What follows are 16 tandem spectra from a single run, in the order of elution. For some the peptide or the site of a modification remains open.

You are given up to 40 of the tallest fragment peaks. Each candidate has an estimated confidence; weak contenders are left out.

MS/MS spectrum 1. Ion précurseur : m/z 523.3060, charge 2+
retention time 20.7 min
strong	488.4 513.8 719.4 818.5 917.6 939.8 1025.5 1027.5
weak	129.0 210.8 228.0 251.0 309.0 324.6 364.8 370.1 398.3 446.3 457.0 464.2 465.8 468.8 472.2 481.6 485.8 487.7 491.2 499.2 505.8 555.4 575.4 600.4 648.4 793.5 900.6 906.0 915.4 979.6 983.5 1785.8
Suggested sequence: KVVATTAAER 0.99
Calculated mass: 1044.5928 Da
Mass error: +4.5 ppm
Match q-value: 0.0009
Protein: Cyclohex-1-ene-1-carbonyl-CoA dehydrogenase (bcd, A0A975BPD5)
Organism: Desulfonema magnum
Residues whose order the peaks leave open: A7-R10
Identified fragments:
y4+	446.3
y6+	648.4
y6++	324.6
y7+	719.4
y8+	818.5
y9+	917.6
b4+	398.3
b5+	499.2
b6+	600.4

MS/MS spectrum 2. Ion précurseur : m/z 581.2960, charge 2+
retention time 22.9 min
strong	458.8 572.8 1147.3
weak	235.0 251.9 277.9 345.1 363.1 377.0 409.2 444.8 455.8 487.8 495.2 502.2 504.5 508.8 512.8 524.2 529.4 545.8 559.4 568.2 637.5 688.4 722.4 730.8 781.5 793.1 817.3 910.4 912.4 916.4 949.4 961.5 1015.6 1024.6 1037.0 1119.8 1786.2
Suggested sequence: HNEGHIEVVK 0.99
Calculated mass: 1160.5938 Da
Mass error: -14.1 ppm
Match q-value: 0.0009
Protein: Carbon monoxide dehydrogenase (cdhA1, A0A975BHE3)
Organism: Desulfonema magnum
Residues whose order the peaks leave open: G4-I6
Identified fragments:
y3+	345.1
y7+	781.5
y8+	910.4
y8++	455.8
y9+	1024.6
y9++	512.8
b2+	251.9
b6+	688.4
b7+	817.3
b7++	409.2
b8+	916.4
b8++	458.8
b9+	1015.6
b2-NH3+	235.0
parent-H2O++	572.8

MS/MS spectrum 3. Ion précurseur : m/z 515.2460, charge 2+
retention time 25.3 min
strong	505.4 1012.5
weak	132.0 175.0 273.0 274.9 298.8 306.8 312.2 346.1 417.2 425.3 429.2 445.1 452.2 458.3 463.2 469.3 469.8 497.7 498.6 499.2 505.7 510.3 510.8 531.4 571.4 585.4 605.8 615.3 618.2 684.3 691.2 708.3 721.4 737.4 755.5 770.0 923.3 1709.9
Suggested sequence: NC(cam)AVC(cam)IHR 0.99
Calculated mass: 1028.4644 Da
Mass error: +12.7 ppm
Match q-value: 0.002
Protein: 4Fe-4S cluster protein (dnm_084970, A0A975BVS8)
Organism: Desulfonema magnum
Residues whose order the peaks leave open: none
Identified fragments:
y1+	175.0
y2+	312.2
y3+	425.3
y4+	585.4
y5+	684.3
y6+	755.5
y7++	458.3
b2+	274.9
b3+	346.1
b4+	445.1
y6-H2O+	737.4
a4+	417.2

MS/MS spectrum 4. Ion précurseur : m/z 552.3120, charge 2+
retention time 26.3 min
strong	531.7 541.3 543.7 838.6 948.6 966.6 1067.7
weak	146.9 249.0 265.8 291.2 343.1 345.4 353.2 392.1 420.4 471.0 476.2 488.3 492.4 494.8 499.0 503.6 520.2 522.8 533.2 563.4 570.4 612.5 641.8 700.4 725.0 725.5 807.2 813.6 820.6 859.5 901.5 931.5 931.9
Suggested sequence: HQILAHISGK 0.99
Calculated mass: 1102.6247 Da
Mass error: -13.8 ppm
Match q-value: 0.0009
Protein: Translation initiation factor IF-1 (infA, A0A975GL24)
Organism: Desulfonema magnum
Residues whose order the peaks leave open: S8-K10
Identified fragments:
y3+	291.2
y5+	541.3
y6+	612.5
y7+	725.5
y8+	838.6
y9+	966.6
b4+	492.4
b5+	563.4
b6+	700.4
b7+	813.6
y8-H2O+	820.6
y9-H2O+	948.6
parent-H2O++	543.7

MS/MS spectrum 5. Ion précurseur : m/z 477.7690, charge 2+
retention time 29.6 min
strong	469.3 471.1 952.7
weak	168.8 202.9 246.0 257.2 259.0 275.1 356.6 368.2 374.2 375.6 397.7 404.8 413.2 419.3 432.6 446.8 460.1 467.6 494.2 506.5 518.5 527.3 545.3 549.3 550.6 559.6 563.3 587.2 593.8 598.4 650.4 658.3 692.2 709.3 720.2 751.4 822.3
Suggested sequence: GPAAANVQKV 0.98
Calculated mass: 953.5294 Da
Mass error: -6.3 ppm
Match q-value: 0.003
Protein: Major cold shock protein (cspA2, A0A975BH51)
Organism: Desulfonema magnum
Residues whose order the peaks leave open: G1-A4, N6-V7
Identified fragments:
y2+	246.0
y3+	374.2
y5+	587.2
y6+	658.3
b5+	368.2
b8+	709.3
b9++	419.3
b7-H2O+	563.3
b8-NH3+	692.2

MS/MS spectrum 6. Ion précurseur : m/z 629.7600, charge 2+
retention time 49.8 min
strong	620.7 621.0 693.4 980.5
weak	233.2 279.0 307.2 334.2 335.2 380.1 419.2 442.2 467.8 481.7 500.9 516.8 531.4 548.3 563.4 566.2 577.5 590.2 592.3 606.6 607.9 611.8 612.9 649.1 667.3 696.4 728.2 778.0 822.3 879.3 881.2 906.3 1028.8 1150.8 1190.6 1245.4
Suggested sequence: DYTGETPC(cam)GMK 0.99
Calculated mass: 1257.5006 Da
Mass error: +3.9 ppm
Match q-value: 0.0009
Protein: CO-methylating acetyl-CoA synthase (cdhC, A0A975BGZ4)
Organism: Desulfonema magnum
Residues whose order the peaks leave open: D1-Y2, P7-C8, G9-K11
Identified fragments:
y3+	335.2
y5+	592.3
y6+	693.4
y7+	822.3
y8+	879.3
y9+	980.5
b2+	279.0
b3+	380.1
b5+	566.2
b6+	667.3
y9-H2O++	481.7
y10-H2O++	563.4
b4-H2O+	419.2
b5-H2O+	548.3
b8-H2O+	906.3
parent-H2O++	620.7

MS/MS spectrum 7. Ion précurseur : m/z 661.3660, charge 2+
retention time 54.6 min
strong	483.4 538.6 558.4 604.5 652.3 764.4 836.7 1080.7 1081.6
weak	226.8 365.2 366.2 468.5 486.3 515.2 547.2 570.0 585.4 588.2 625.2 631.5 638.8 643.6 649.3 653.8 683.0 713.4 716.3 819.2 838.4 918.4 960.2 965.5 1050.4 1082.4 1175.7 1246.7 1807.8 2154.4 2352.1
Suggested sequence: IKDEYDVNVVK 0.99
Calculated mass: 1320.6925 Da
Mass error: +18.8 ppm
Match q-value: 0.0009
Protein: 2-amino-3,7-dideoxy-D-threo-hept-6-ulosonate synthase (aroA2, A0A975GNG0)
Organism: Desulfonema magnum
Residues whose order the peaks leave open: V7-V9
Identified fragments:
y5+	558.4
y7+	836.7
y8+	965.5
y8++	483.4
y9+	1080.7
y10++	604.5
b4+	486.3
b5+	649.3
b6+	764.4
b9++	538.6
b10+	1175.7
b5-H2O+	631.5
parent-H2O++	652.3

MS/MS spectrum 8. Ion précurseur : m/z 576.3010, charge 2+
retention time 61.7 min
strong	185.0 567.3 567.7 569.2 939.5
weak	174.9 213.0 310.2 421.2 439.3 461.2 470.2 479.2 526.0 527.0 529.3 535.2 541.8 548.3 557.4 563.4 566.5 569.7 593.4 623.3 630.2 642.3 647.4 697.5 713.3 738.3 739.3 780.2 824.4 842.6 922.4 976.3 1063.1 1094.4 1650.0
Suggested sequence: VINSDLAEYK 0.99
Calculated mass: 1150.5870 Da
Mass error: +0.4 ppm
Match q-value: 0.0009
Protein: 4-hydroxybenzoyl-CoA reductase, alpha subunit (hcrA, A0A975BW57)
Organism: Desulfonema magnum
Residues whose order the peaks leave open: N3-S4, Y9-K10
Identified fragments:
y3+	439.3
y5+	623.3
y6+	738.3
y8+	939.5
y8++	470.2
y9++	527.0
b2+	213.0
b5+	529.3
b6+	642.3
b7+	713.3
b8+	842.6
y3-H2O+	421.2
y8-NH3+	922.4
y8-H2O++	461.2
b8-H2O+	824.4
a2+	185.0
y2+ or b3-NH3+	310.2
parent-H2O++	567.3

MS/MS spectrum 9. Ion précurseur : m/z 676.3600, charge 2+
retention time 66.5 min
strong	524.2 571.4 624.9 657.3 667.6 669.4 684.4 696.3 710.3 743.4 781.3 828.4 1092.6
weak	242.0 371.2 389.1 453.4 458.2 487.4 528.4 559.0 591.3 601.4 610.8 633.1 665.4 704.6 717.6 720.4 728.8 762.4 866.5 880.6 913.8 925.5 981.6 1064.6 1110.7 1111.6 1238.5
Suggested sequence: LKETVAWAYDR 0.99
Calculated mass: 1350.6932 Da
Mass error: +9.1 ppm
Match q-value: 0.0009
Protein: Phenylacetate-coenzyme A ligase (dnm_055680, A0A975BPV6)
Organism: Desulfonema magnum
Residues whose order the peaks leave open: K2-E3, A8-R11
Identified fragments:
y4+	524.2
y5+	710.3
y6+	781.3
y7+	880.6
y10+	1238.5
b3+	371.2
b5+	571.4
b7+	828.4
y10-H2O++	610.8
parent-H2O++	667.6

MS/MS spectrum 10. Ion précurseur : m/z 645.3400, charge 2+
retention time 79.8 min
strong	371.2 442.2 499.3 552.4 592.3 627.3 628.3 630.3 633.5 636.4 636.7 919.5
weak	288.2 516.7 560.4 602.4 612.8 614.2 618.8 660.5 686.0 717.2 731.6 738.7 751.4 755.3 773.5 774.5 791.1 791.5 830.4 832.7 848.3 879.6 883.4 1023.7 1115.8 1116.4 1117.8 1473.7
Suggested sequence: SVAISTTMGPGIR 0.99
Calculated mass: 1288.6809 Da
Mass error: -12.0 ppm
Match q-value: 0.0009
Protein: Large ribosomal subunit protein uL1 (rplA, A0A975BHK9)
Organism: Desulfonema magnum
Residues whose order the peaks leave open: S1-V2, P10-G11
Identified fragments:
y2+	288.2
y4+	442.2
y5+	499.3
y6+	630.3
y7+	731.6
y8+	832.7
y9+	919.5
y10++	516.7
y11++	552.4
b4+	371.2
b7+	660.5
b8+	791.5
b9+	848.3
b12+	1115.8
b8-H2O+	773.5
b9-H2O+	830.4
parent-H2O++	636.4

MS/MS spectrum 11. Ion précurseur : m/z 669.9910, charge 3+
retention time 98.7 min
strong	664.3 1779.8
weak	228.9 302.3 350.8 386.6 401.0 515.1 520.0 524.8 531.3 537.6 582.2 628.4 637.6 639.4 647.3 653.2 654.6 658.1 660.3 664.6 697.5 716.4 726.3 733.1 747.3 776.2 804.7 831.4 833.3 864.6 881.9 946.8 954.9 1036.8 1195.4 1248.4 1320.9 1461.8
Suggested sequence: VEDGNTVMDFEPEELKR 0.99
Calculated mass: 2006.9255 Da
Mass error: +12.8 ppm
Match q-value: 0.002
Protein: Elongation factor G (fusA2, A0A975GQC8)
Organism: Desulfonema magnum
Residues whose order the peaks leave open: T6-V7, D9-E11, P12-R17
Identified fragments:
y6++	386.6
y9++	582.2
y10++	647.3
y12++	747.3
y13++	804.7
y14++	833.3
y15+	1779.8
y16++	954.9
b2+	228.9
b4+	401.0
b5+	515.1
y15-NH3++ or y15-H2O++	881.9
parent-H2O+++	664.3

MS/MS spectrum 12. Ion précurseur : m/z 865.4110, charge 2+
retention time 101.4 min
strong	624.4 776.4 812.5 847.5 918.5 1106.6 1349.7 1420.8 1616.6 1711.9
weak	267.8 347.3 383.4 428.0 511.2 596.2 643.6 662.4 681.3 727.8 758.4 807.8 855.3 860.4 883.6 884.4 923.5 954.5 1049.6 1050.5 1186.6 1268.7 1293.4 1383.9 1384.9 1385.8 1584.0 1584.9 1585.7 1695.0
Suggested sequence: IPVAGWGMAANAEDAEK 0.99
Calculated mass: 1728.8141 Da
Mass error: -3.9 ppm
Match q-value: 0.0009
Protein: CoA-binding domain-containing protein (dnm_025880, A0A975GMD4)
Organism: Desulfonema magnum
Residues whose order the peaks leave open: P2-V3, G5-W6, A12-E13, A15-E16
Identified fragments:
y3+	347.3
y6+	662.4
y7+	776.4
y8+	847.5
y9+	918.5
y10+	1049.6
y11+	1106.6
y13+	1349.7
y14+	1420.8
y16+	1616.6
b6+	624.4
b7+	681.3
b8+	812.5
b9+	883.6
b10+	954.5
b13+	1268.7
b16+	1584.0
y7-H2O+	758.4
y10+ 13C	1050.5
b16+ 13C	1584.9

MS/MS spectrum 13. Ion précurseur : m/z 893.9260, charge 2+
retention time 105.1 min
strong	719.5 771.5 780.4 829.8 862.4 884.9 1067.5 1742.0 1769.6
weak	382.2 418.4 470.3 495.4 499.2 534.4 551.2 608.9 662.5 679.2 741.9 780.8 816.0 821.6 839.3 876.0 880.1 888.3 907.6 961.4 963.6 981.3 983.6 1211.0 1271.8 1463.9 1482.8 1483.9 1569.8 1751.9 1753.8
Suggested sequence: GAVQC(cam)GFC(cam)TSGMILSAK 0.99
Calculated mass: 1785.8212 Da
Mass error: +9.1 ppm
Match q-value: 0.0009
Protein: 4-hydroxybenzoyl-CoA reductase, gamma subunit (hcrC, A0A975BW89)
Organism: Desulfonema magnum
Residues whose order the peaks leave open: G1-A2, Q4-C5, G6-F7, M12-I13, A16-K17
Identified fragments:
y4+	418.4
y6+	662.5
y7+	719.5
y9+	907.6
y10+	1067.5
y10++	534.4
y12+	1271.8
y14++	780.4
y15++	829.8
b9+	981.3
b14+	1482.8
b15+	1569.8
y14-H2O++	771.5
b5-NH3+	499.2
b8-H2O+	862.4
b9-H2O+	963.6
parent-H2O++	884.9
b14+ 13C	1483.9

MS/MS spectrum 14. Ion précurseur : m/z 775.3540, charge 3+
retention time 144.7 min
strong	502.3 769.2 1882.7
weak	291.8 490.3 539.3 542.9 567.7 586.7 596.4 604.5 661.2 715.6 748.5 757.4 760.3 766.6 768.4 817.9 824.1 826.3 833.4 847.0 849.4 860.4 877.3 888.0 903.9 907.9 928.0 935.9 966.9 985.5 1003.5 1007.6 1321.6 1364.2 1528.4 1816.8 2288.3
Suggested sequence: FLC(cam)PC(cam)AGAISLMPGTGSNPAFR 0.90
Calculated mass: 2323.0912 Da
Mass error: -21.9 ppm
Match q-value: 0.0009
Protein: Formate-tetrahydrofolate ligase (fhs, A0A975BTN9)
Organism: Desulfonema magnum
Residues whose order the peaks leave open: F1-P4, A6-G7, I9-S10, P13-G14, A20-R22
Identified fragments:
y4+	490.3
y5+	604.5
y7+	748.5
y8+	849.4
y10+	1003.5
y10++	502.3
y11++	567.7
y15++	760.3
y17++	824.1
y18++	903.9
b8+	877.3
b10++	539.3
b12+	1321.6
b16++	817.9
b19++	966.9
y10-H2O+	985.5
y14-H2O++	715.6
b11-H2O++	586.7
b18-H2O+	1816.8
b12++ or b5-NH3+	661.2
parent-H2O+++	769.2

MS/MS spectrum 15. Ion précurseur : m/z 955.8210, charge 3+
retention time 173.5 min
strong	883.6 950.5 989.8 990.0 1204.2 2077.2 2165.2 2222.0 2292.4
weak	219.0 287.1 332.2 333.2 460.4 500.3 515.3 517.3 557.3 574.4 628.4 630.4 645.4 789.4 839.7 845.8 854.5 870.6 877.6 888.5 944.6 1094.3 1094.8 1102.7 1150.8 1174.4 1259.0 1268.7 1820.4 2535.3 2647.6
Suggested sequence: FALQNAGSVASLMLTTEAMIADKPEEK 0.90
Calculated mass: 2864.4300 Da
Mass error: +3.9 ppm
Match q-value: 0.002
Protein: Chaperonin GroEL (groL, A0A975BVW0)
Organism: Desulfonema magnum
Residues whose order the peaks leave open: F1-A2, G7-S8, A10-D22, K23-K27
Identified fragments:
y5+	630.4
y18++	989.8
y19+	2077.2
y22+	2292.4
y25+	2647.6
y25+++	883.6
b2+	219.0
b3+	332.2
b4+	460.4
b5+	574.4
b6+	645.4
b8+	789.4
b9+	888.5
y24-H2O+++	839.7
b5-NH3+	557.3
b6-NH3+	628.4
b9-H2O+	870.6
y24+++ or y15-NH3++	845.8
y24-H2O++ or y24-NH3++	1259.0

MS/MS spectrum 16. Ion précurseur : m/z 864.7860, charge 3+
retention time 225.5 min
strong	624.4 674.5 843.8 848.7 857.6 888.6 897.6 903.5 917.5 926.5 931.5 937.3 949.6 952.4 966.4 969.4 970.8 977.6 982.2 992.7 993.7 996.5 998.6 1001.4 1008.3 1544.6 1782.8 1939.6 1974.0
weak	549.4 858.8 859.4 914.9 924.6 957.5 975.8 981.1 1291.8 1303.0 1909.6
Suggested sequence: TGFNPQSFAVIGAGPVGC(cam)IVAAFLAK 0.60
Identified fragments:
y5+	549.4
y9+	992.7
y18++	857.6
y19++	931.5
b14++	674.5
b19++	937.3
y20-NH3++	966.4

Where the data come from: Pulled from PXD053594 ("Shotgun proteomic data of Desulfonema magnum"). The sample analysed here came from Desulfonema magnum str. Montpellier. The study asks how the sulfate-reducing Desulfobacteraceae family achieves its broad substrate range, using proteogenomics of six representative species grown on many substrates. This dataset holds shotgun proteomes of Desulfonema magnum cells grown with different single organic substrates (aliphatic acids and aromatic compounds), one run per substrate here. Cell pellets lysed in urea/thiourea buffer, reduced, alkylated, in-solution trypsin digest (1 µg); nanoLC trap-column with 25 cm C18 column, 240 min gradient; captive spray ESI, amaZon speed ETD ion trap, positive mode, top-20 MS/MS. Sample details: material: cells; medium: 4-hydroxybenzoate; extract: whole-cell lysate, in-solution tryptic digest (shotgun). Digest: trypsin. Acquisition was done on Bruker Daltonics amaZon series. MS2 resolution: low (0.5 m/z tolerance).